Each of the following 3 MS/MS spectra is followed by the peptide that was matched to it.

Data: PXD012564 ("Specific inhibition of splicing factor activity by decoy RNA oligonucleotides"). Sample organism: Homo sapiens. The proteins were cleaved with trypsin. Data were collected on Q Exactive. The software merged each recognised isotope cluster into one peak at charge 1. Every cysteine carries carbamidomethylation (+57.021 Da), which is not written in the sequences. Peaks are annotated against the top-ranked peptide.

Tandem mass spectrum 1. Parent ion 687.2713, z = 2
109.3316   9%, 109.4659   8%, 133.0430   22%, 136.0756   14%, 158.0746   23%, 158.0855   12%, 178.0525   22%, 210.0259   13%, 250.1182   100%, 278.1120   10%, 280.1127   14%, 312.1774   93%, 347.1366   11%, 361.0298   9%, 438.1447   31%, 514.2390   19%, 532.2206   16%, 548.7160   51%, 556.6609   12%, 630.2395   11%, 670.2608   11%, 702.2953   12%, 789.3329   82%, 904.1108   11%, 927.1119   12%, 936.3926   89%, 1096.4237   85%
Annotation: 250.1182 = a2 | 312.1774 = y2 | 936.3926 = y8 | 1096.4237 = y9 | 789.3329 = y7 | 548.7160 = y9 2+ | 438.1447 = b3 | 133.0430 = Imm-C(cam) | 514.2390 = y4 | 136.0756 = Imm-Y | 702.2953 = y6 | 630.2395 = y10 2+ | 278.1120 = b2
First choice: NYCFSGMSDHR
Estimated probability: 99%
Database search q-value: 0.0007

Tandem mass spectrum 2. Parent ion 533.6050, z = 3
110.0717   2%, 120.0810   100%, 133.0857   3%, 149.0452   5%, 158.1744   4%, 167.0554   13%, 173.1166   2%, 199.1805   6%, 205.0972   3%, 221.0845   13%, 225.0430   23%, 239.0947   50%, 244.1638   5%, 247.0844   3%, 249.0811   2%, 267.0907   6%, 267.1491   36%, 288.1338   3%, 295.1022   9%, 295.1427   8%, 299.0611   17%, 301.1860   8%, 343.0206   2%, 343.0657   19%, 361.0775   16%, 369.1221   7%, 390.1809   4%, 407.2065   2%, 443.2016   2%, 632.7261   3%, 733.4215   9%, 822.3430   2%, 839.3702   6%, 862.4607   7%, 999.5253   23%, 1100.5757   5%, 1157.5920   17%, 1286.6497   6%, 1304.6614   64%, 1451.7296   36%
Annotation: 120.0810 = Imm-F | 1304.6614 = y12 | 267.1491 = a2 | 1451.7296 = y13 | 999.5253 = y9 | 1157.5920 = y11 | 733.4215 = y7 | 301.1860 = y3 | 295.1427 = b2 | 862.4607 = y8 | 1286.6497 = y12-H2O | 244.1638 = y2 | 1100.5757 = y10 | 205.0972 = int FG | 110.0717 = Imm-H | 443.2016 = int FGTH
First choice: FFFGTHETAFLGPK
Estimated probability: 99%
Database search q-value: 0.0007

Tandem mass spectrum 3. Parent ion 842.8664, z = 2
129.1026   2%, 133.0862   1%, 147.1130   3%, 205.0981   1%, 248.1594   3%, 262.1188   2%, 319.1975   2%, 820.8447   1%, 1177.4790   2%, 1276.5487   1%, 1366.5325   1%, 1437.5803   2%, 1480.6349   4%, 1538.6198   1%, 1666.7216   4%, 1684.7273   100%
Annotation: 1684.7273 = p | 1480.6349 = y13 | 248.1594 = y2 | 147.1130 = y1 | 1177.4790 = y10 | 319.1975 = y3 | 262.1188 = b3 | 1437.5803 = b13 | 129.1026 = y1-H2O | 1538.6198 = b14 | 1366.5325 = b12 | 205.0981 = b2 | 1276.5487 = y11
First choice: GFGFVCFSSPEEATK with a sodium ion in place of a proton (+21.982 Da) (unlocalised)
Estimated probability: 90%